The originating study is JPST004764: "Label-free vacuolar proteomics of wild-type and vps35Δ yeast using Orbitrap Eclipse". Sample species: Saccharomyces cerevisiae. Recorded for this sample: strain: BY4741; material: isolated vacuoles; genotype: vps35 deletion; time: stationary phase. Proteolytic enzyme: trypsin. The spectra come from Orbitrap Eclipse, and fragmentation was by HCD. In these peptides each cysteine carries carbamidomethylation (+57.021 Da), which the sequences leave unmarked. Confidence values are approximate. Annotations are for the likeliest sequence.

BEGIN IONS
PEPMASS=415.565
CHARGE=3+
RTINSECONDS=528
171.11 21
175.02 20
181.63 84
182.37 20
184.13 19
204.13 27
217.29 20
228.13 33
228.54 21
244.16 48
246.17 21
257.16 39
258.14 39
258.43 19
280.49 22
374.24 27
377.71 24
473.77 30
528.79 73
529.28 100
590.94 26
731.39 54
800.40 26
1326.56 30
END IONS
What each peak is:
- 374.24: y3
- 244.16: y4²⁺
- 731.39: y6
- 473.77: y8²⁺
- 171.11: b2
- 257.16: y2-H2O
- 258.14: y2-NH3
- 528.79: y9-H2O²⁺
- 529.28: y9-NH3²⁺
- 228.13: internal VQ
Best match: AVQSKDELVQK
Probability: 99%
Molecular formula: C53H93N15O19
Theoretical neutral mass: 1243.6772 Da
Intensity explained: 55%
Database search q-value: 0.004
Protein: Meiotic sister chromatid recombination protein 1 (MSC1, Q03104)